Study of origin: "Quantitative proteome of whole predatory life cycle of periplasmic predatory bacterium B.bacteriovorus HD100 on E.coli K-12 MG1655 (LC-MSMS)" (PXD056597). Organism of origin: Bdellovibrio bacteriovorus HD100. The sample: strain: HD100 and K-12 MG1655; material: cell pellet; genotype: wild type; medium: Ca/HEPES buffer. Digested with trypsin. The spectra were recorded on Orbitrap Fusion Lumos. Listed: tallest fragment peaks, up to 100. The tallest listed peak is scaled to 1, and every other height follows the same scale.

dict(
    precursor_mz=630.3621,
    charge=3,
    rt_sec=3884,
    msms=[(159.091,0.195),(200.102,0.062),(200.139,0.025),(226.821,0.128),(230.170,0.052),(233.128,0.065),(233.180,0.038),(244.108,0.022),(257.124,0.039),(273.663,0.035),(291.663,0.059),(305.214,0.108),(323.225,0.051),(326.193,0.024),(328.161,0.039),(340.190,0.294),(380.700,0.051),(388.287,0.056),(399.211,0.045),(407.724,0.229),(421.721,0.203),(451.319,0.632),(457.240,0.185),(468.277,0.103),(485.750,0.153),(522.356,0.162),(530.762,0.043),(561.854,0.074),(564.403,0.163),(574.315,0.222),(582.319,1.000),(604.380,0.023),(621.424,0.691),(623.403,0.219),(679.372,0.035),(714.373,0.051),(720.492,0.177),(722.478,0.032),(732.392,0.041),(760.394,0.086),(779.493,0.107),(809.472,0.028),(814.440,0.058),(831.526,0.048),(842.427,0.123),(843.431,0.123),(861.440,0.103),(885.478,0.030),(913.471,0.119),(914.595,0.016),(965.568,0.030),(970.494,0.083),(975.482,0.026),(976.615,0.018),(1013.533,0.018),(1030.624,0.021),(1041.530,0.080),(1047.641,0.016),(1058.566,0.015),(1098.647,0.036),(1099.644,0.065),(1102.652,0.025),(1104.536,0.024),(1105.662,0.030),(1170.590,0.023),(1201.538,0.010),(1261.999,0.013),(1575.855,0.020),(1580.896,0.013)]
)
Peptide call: (tmtpro)-YNPYAGAQVGLK(tmtpro)
P(correct): 0.99
Elemental formula: C75[13C]14H139N17[15N]4O23
Monoisotopic mass: 1888.0704 Da
Precursor mass error: -3.1 ppm
Backbone bonds with an ion: 11 of 11
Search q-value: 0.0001
Protein match: Uncharacterized protein (Bd2043, Q6MLG8)
Residues the ladder does not order: none
Fragment annotation:
451.319,y1
564.403,y2
621.424,y3
720.492,y4
976.615,y7
1047.641,y8
468.277,b1
582.319,b2
679.372,b3
842.427,b4
913.471,b5
970.494,b6
1041.530,b7
831.526,y5-17
1030.624,y8-17
814.440,a4
885.478,a5
1013.533,a7
200.102,int. AQ
257.124,int. GAQ
328.161,int. AGAQ
305.214,tag ion
843.431,b4 isotope